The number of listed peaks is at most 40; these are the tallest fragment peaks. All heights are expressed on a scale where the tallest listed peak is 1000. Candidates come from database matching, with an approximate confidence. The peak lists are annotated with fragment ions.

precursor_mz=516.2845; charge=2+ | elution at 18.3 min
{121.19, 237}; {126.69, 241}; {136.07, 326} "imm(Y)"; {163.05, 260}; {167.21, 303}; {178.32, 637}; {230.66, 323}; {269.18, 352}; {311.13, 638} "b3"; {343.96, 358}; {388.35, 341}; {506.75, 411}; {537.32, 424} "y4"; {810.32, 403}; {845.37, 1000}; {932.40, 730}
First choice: [Gln->pyro-Glu]-QQALAAYRK, 90%
PTMs: cyclisation to pyroglutamate on the N-terminus; Elemental formula: C46H74N14O13; Theoretical neutral mass: 1030.5560 Da; Neutral mass: 1030.554 Da; Residues the ladder does not order: Q1-A3, L4-A5, A6-K9

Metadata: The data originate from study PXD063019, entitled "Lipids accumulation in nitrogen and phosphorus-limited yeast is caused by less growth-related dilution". Organisms in this study: Yarrowia lipolytica and Rhodotorula toruloides. Sample conditions: strain: IFO0880; material: cells; method: label-free data-dependent acquisition, Orbitrap Fusion Lumos. The protease here was trypsin. Fragmentation used: HCD.